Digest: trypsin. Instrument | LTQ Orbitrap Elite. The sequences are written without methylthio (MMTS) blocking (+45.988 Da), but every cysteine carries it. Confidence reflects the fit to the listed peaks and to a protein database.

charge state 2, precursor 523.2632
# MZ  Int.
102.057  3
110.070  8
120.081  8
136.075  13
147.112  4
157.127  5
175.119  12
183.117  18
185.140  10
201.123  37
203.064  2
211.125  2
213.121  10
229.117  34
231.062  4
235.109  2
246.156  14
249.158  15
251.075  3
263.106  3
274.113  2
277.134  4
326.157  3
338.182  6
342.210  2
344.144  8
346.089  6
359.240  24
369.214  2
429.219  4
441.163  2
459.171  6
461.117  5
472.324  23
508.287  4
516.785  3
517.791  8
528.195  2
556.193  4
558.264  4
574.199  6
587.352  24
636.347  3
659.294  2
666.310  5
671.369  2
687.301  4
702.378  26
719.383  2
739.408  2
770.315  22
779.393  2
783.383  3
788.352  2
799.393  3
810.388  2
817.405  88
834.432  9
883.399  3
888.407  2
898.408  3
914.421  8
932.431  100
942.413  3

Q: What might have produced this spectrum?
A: LDDDDIIAR
Certainty: 99%

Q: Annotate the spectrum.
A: 175.119 -> y1, 201.123 -> a2, 203.064 -> internal DD-CO, 229.117 -> b2, 231.062 -> internal DD, 246.156 -> y2, 342.210 -> y3-NH3, 344.144 -> b3, 346.089 -> internal DDD, 359.240 -> y3, 441.163 -> b4-H2O, 459.171 -> b4, 461.117 -> internal DDDD, 472.324 -> y4, 556.193 -> b5-H2O, 574.199 -> b5, 587.352 -> y5, 702.378 -> y6, 799.393 -> y7-H2O, 817.405 -> y7, 914.421 -> y8-H2O, 932.431 -> y8

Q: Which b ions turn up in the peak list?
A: b2, b3, b4 and b5.

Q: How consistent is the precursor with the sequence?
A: We calculate m/z 523.2617, so the error is +3.0 ppm.